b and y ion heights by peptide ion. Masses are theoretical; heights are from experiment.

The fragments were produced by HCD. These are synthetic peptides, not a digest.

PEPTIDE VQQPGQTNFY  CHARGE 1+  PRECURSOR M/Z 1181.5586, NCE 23
228.134 8 b2
329.150 1 y2
356.193 24 b3
443.193 2 y3
453.246 4 b4
510.267 7 b5
544.240 5 y4
638.326 89 b6
672.299 12 y5
729.320 5 y6
739.373 75 b7
826.373 999 y7
853.416 51 b8
954.432 200 y8
1000.485 146 b9
1082.490 10 y9

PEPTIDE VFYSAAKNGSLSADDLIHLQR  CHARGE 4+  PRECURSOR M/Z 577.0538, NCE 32
175.119 184 y1
247.144 999 b2
277.164 489 y4^2
303.178 251 y2
333.706 190 y5^2
390.248 166 y6^2
410.207 73 b3
416.262 419 y3
427.570 12 y11^3
447.761 198 y7^2
497.239 28 b4
505.275 156 y8^2
513.256 10 b10^2
540.793 156 y9^2
553.320 982 y4
556.301 174 y15^3
579.980 147 y16^3
584.309 412 y10^2
603.659 224 y17^3
632.669 694 y18^3
639.314 16 b6
640.852 63 y11^2
666.405 408 y5
684.367 55 y12^2
687.024 994 y19^3
712.878 133 y13^2
736.047 213 y20^3
769.900 203 y14^2
779.489 94 y6
833.947 119 y15^2
869.466 71 y16^2
894.516 101 y7
904.984 60 y17^2
938.473 13 b9
948.500 101 y18^2
1009.543 139 y8
1025.505 30 b10
1080.580 85 y9
1167.612 104 y10
1424.749 15 y13

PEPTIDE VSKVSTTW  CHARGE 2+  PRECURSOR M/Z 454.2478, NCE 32
187.108 170 b2
205.097 999 y1
301.679 6 b6^2
306.145 345 y2
315.203 218 b3
407.193 17 y3
414.271 188 b4
494.225 35 y4
501.303 59 b5
593.293 30 y5
602.351 74 b6
703.398 89 b7
721.388 222 y6
808.420 483 y7

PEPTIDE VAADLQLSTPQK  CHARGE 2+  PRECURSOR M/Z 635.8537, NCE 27
147.113 115 y1
171.113 999 b2
242.150 332 b3
275.171 54 y2
357.177 393 b4
372.224 865 y3
401.227 32 y7^2
457.769 82 y8^2
470.261 223 b5
473.272 497 y4
515.282 23 y9^2
550.801 165 y10^2
560.304 753 y5
586.320 75 y11^2
598.320 191 b6
673.388 869 y6
711.404 154 b7
798.436 50 b8
801.446 859 y7
899.483 28 b9
914.531 435 y8
1029.557 596 y9
1100.595 953 y10
1124.595 21 b11
1171.632 240 y11